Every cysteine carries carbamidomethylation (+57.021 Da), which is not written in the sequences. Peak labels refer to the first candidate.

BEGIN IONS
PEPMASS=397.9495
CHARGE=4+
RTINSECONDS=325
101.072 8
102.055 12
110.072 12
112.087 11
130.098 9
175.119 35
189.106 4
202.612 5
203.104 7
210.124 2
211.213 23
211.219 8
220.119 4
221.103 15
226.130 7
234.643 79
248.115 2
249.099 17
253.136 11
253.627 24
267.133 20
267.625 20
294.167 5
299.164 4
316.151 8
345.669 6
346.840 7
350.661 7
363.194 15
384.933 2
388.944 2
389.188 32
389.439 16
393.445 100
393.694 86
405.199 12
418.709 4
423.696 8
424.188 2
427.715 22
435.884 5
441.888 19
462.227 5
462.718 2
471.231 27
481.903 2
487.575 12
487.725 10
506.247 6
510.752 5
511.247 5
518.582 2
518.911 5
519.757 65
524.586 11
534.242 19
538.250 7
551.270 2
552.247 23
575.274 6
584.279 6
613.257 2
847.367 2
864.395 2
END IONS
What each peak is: a1+ 101.072; imm(E) 102.055; imm(H) 110.072; imm(R-NH3) 112.087; y1+ 175.119; b3-H2O++ 202.612; b3-NH3++ 203.104; y3-NH3++ 226.130; y3++ 234.643; b2-H2O+ 248.115; b2-NH3+ 249.099; b4-H2O++ 267.133; b4-NH3++ 267.625; HR internal 294.167; y4++ 299.164; b5-NH3++ 316.151; y8+++ 346.840; y5++ 363.194; prec-H2O++++ 393.445; prec-NH3++++ 393.694; b3-NH3+ 405.199; y6-H2O++ 418.709; b7-H2O++ 423.696; b7-NH3++ 424.188; y6++ 427.715; y10+++ 441.888; y7-H2O++ 462.227; y7-NH3++ 462.718; y7++ 471.231; y11+++ 487.575; b8-H2O++ 487.725; y8-H2O++ 510.752; y8-NH3++ 511.247; y8++ 519.757; b4-NH3+ 534.242; b4+ 551.270; b9-H2O++ 552.247; y9-H2O++ 575.274; y9++ 584.279; b7-NH3+ 847.367; b7+ 864.395
Candidate: QHREPSEQEHRR
Est. probability: 0.99
Calculated mass: 1587.7614 Da; Precursor mass error: +4.7 ppm; Share of listed intensity explained: 78%; Cleavages seen: 10 of 11; Measured neutral mass: 1587.769 Da

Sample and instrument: Biological source: Homo sapiens. The study maps SUMOylation sites across the human proteome with a K0-SUMO enrichment strategy and examines co-modification with phosphorylation. U2OS cells were analysed in four replicates under control conditions and, as indicated by the CI label, after inhibition of cyclin-dependent kinases. Each sample was measured unfractionated and as seven fractions. The sample: strain: U2OS; material: cells; extract: SUMO-modified peptides enriched; method: Q Exactive HF, fractionated; fraction: fraction 0. enzyme=trypsin. Fragmentation type: HCD.